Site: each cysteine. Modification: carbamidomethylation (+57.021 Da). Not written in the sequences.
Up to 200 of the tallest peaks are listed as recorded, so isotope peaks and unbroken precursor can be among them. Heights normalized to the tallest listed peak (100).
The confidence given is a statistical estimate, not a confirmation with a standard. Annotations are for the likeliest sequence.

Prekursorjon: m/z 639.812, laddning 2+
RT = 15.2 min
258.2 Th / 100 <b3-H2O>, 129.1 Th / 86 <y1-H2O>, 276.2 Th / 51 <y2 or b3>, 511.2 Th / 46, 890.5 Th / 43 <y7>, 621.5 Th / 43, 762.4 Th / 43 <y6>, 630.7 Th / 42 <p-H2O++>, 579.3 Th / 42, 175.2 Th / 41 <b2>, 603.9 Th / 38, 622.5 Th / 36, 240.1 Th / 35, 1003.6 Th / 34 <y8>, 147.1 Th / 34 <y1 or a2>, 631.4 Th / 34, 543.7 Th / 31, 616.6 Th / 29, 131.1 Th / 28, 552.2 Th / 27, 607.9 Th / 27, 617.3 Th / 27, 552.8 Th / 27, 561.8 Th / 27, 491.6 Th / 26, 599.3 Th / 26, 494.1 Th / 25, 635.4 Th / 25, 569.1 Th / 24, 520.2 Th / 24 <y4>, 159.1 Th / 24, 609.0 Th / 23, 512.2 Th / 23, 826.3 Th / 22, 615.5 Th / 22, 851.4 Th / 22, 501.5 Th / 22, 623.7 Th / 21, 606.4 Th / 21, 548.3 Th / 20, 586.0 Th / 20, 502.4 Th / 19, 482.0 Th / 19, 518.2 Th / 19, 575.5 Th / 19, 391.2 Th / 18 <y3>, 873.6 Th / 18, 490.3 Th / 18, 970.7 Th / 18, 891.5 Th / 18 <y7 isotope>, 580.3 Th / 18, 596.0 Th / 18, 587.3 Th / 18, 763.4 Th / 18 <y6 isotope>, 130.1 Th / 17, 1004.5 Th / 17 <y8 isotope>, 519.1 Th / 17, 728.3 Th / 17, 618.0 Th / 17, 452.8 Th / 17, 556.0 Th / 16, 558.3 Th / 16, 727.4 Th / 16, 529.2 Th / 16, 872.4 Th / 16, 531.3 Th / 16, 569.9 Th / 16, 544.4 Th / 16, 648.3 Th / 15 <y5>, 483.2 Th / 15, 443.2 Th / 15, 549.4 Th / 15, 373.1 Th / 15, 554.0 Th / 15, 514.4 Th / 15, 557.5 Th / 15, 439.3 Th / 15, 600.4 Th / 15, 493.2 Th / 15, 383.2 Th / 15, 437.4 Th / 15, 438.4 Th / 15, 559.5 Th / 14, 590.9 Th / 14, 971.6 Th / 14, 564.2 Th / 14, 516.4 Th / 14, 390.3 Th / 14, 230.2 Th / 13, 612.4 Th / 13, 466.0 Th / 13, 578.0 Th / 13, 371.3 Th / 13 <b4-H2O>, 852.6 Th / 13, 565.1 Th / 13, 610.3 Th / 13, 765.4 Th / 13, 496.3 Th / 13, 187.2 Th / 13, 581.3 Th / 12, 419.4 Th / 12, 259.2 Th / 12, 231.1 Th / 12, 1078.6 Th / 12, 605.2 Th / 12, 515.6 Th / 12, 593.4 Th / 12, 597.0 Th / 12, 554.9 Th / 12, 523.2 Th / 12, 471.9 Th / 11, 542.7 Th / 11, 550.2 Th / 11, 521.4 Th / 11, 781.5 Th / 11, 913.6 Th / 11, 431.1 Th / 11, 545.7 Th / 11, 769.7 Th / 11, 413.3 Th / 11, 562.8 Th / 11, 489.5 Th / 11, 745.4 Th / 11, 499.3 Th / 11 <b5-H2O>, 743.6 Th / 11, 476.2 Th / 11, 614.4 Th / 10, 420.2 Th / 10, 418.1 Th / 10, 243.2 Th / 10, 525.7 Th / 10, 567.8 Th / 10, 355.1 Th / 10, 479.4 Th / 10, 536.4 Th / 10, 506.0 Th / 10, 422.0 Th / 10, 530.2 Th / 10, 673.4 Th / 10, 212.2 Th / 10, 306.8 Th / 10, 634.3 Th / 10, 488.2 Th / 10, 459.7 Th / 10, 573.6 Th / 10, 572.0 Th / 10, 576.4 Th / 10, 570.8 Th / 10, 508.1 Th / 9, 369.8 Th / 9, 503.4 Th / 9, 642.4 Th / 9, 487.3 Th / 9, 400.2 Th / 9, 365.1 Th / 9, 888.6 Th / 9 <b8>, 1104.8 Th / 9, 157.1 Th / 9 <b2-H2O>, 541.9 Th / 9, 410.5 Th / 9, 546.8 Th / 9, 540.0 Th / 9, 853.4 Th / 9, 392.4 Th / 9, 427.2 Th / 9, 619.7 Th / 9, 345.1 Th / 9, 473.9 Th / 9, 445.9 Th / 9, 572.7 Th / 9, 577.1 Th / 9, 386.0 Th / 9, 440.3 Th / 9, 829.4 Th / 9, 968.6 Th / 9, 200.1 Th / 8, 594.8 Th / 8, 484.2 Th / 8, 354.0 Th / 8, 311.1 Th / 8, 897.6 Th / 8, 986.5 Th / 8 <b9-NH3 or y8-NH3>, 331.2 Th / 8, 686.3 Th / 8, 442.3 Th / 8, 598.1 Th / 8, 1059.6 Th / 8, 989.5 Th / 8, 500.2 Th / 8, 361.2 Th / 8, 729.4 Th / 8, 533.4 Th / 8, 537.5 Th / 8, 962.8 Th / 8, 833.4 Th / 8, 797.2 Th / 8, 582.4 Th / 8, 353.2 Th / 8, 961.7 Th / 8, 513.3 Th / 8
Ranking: {"SSTLKNQEDEK": "very high, 99%"}
Elemental formula: C51H87N15O23; Monoisotopic mass: 1277.6099 Da; Matched intensity: 20%; Cleavages seen: 7 of 10; Protein: Peptidyl-prolyl cis-trans isomerase G (Ppig, A2AR02); Organism: Mus musculus; Observed mass: 1277.609 Da; Residues whose order the peaks leave open: D9-K11

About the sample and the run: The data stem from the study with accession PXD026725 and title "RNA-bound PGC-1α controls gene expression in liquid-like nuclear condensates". In terms of species, the sample is from Mus musculus. The peptides come from proteins digested with trypsin. The fragment scans are low resolution (about ±0.5 m/z).